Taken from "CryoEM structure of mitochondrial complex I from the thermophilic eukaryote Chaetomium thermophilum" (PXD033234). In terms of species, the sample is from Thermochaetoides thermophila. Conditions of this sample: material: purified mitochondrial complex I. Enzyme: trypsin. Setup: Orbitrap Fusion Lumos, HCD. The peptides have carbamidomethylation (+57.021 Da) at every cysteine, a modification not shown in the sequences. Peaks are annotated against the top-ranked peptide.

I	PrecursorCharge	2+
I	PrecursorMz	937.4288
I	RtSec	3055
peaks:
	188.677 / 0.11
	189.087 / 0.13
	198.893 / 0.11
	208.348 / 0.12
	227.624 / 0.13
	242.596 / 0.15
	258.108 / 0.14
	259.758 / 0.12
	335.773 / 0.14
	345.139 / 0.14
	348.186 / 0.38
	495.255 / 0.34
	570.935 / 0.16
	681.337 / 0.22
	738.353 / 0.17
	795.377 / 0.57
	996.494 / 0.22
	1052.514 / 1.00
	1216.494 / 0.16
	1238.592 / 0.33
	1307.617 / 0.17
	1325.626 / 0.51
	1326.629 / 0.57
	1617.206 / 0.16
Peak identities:
  1052.514 y11
  1326.629 y13 M+1
  795.377 y8
  1325.626 y13
  348.186 y4
  495.255 y5
  1238.592 y12
  681.337 y6
  1307.617 y13-H2O
  738.353 y7
  345.139 b4-H2O
  258.108 b3-H2O
  189.087 b2
Peptide: STSSWSWGSLGGWFGGSK - 0.99
Mods: none
Chemical formula: C86H116N22O26
Calculated monoisotopic mass: 1872.8431 Da
Mass error: -0.0 ppm
Share of listed intensity explained: 75%
Bonds covered: 9 of 17
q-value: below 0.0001
From protein: HIG1 domain-containing protein (CTHT_0048130, G0SAX4)
Residues: 194-211
Observed mass: 1872.843 Da
Order not fixed by the main ion series: S1-T2, S3-W5, G8-L10, G15-K18